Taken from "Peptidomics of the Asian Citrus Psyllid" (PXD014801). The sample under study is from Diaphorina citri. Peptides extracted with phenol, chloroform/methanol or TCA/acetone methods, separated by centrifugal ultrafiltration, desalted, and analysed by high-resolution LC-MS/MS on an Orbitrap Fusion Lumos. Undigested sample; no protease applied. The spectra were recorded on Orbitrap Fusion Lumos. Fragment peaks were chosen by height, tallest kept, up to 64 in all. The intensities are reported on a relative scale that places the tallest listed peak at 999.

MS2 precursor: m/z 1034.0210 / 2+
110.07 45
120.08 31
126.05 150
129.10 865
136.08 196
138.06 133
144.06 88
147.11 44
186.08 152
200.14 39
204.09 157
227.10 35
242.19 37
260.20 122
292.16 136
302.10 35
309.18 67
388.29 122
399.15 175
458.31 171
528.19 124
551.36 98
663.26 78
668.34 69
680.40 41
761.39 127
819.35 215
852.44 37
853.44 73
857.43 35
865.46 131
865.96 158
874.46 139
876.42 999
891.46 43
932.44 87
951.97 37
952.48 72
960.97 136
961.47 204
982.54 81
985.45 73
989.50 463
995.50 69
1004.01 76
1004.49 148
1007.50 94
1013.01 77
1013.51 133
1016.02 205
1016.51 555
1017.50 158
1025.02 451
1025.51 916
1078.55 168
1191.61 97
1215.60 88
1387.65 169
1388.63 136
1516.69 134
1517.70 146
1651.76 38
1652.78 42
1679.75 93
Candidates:
- AVDRGYVDIPEGDEYKLK (very strong)
Modifications: none
Chemical formula: C92H143N23O31
Calculated monoisotopic mass: 2066.0320 Da
Share of listed intensity explained: 61%
Backbone bonds with an ion: 10 of 17
Observed mass: 2066.027 Da
What each peak is:
b8: 876.42
precursor-NH3²⁺: 1025.51
y1-H2O: 129.10
b9: 989.50
precursor-H2O²⁺: 1025.02
imm. Y: 136.08
internal-PEGD: 399.15
b13: 1387.65
y9: 1078.55
b14+i: 1517.70
internal-YK: 292.16
b17²⁺: 960.97
b14: 1516.69
b7: 761.39
internal-PEGDE: 528.19
y3: 388.29
y2: 260.20
y4: 551.36
y10: 1191.61
b15: 1679.75
b11: 1215.60
b17-H2O²⁺+i: 952.48
y1: 147.11
y15²⁺: 891.46
y5: 680.40
a15: 1651.76
b17-H2O²⁺: 951.97
y2-H2O: 242.19
y7: 852.44
internal-PE: 227.10
internal-EGD: 302.10